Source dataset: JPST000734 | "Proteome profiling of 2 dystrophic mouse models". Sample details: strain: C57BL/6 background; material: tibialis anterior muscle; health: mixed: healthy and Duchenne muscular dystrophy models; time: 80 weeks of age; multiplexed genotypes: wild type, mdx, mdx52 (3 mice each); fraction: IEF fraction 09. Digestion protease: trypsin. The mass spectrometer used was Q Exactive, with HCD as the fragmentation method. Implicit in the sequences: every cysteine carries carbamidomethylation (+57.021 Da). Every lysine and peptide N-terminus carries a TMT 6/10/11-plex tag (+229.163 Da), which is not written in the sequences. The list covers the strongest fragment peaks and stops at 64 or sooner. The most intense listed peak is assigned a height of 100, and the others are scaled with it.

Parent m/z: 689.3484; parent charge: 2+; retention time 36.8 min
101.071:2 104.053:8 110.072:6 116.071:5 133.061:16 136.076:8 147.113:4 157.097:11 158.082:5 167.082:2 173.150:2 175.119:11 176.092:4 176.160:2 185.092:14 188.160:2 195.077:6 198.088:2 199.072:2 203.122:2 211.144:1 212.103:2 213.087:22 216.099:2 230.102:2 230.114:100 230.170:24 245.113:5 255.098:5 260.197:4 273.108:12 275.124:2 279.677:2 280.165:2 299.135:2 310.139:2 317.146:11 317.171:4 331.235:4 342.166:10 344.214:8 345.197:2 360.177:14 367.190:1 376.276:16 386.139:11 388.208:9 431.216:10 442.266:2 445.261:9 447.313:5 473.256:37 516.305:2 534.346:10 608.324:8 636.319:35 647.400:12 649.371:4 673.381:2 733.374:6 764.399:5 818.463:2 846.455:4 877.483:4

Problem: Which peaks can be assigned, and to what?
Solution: {"y1": 133.061, "y2": 230.114, "y3": 317.146, "b1": 344.214, "b2": 473.256, "b3": 636.319, "b4": 733.374, "b5": 846.455, "y2-H2O": 212.103, "y2-NH3": 213.087, "y3-H2O": 299.135, "a2": 445.261, "a3": 608.324, "a5": 818.463, "internal-SP-CO": 157.097, "internal-SP-H2O": 167.082, "internal-SP": 185.092, "internal-SQ-H2O": 198.088, "internal-PL": 211.144, "internal-SQ": 216.099, "immonium Q": 101.071, "immonium Y": 136.076, "cleaved tag": 230.170}

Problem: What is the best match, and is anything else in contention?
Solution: NEYPLSQSPN
Chance of being right: 99%

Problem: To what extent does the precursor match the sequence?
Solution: The computed m/z is 689.3460; the error is therefore +3.4 ppm.